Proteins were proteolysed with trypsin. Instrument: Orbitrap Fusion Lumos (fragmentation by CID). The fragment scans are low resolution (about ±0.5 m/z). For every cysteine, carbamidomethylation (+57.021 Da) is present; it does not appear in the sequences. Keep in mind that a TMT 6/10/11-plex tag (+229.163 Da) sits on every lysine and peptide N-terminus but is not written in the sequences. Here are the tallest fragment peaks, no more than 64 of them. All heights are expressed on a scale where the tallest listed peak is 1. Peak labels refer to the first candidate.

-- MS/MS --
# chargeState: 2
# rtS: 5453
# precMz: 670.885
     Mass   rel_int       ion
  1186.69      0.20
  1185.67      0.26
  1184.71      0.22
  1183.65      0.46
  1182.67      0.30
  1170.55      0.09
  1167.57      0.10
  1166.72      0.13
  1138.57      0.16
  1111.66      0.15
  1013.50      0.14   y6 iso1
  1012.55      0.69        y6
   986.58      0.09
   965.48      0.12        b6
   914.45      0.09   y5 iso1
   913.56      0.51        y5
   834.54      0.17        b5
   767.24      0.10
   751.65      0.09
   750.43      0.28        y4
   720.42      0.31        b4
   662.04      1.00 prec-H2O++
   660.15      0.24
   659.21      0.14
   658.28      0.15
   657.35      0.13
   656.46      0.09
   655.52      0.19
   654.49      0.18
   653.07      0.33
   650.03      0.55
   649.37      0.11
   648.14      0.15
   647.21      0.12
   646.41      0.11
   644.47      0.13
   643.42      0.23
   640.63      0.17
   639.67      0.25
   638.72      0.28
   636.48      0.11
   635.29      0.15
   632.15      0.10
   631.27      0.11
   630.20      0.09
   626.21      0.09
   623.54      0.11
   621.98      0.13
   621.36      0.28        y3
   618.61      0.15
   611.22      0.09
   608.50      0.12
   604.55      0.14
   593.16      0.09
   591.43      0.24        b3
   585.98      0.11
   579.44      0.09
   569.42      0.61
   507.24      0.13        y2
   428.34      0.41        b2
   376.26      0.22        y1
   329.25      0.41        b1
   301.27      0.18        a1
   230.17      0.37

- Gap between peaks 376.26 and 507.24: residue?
  The interval measures 130.98 and matches methionine (M), residue mass 131.04.

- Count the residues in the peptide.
  Number of residues: 7.

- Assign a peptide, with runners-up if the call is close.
  1. VVYENMK, 0.99